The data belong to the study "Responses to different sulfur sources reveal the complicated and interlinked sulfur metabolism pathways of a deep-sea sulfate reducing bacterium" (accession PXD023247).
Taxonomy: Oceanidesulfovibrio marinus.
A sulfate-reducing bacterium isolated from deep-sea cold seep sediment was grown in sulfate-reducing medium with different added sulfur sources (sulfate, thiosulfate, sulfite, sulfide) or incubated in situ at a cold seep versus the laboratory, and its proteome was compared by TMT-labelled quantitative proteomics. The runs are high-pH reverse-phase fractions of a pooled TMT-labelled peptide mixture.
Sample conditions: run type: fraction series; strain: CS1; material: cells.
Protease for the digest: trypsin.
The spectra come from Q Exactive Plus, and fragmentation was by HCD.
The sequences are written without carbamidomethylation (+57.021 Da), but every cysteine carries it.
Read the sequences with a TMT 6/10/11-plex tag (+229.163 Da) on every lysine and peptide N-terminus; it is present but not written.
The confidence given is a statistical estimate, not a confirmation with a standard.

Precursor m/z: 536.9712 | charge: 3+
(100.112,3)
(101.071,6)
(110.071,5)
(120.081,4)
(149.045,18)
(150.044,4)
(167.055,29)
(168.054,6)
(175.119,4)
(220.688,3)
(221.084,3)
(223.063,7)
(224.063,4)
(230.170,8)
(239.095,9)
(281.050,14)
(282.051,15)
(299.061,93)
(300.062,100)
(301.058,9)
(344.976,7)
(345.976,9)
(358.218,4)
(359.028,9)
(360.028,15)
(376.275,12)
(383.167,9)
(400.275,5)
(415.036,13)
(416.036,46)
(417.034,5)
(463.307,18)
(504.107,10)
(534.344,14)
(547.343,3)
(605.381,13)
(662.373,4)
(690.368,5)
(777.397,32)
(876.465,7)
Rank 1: AVFDDVQAASK, probability 99%
PTMs: only the fixed ones
Chemical formula: C66[13C]8H119N15[15N]2O22
Precursor error: -0.4 ppm
Explained intensity: 22%
Backbone bonds with an ion: 9 of 10
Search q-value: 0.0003
Protein's organism: Oceanidesulfovibrio marinus
Specificity: one end was not made by the enzyme
Residues whose order the peaks leave open: A1-V2
Ions assigned:
(100.112,3) = ?
(101.071,6) = Imm-Q
(110.071,5) = ?
(120.081,4) = Imm-F
(149.045,18) = ?
(150.044,4) = ?
(167.055,29) = ?
(168.054,6) = ?
(175.119,4) = ?
(220.688,3) = ?
(221.084,3) = ?
(223.063,7) = ?
(224.063,4) = ?
(230.170,8) = cleaved tag
(239.095,9) = ?
(281.050,14) = ?
(282.051,15) = ?
(299.061,93) = ?
(300.062,100) = ?
(301.058,9) = ?
(344.976,7) = ?
(345.976,9) = ?
(358.218,4) = y5-H2O++
(359.028,9) = ?
(360.028,15) = ?
(376.275,12) = y1
(383.167,9) = ?
(400.275,5) = b2
(415.036,13) = ?
(416.036,46) = ?
(417.034,5) = ?
(463.307,18) = y2
(504.107,10) = ?
(534.344,14) = y3
(547.343,3) = b3
(605.381,13) = y4
(662.373,4) = b4
(690.368,5) = ?
(777.397,32) = b5
(876.465,7) = b6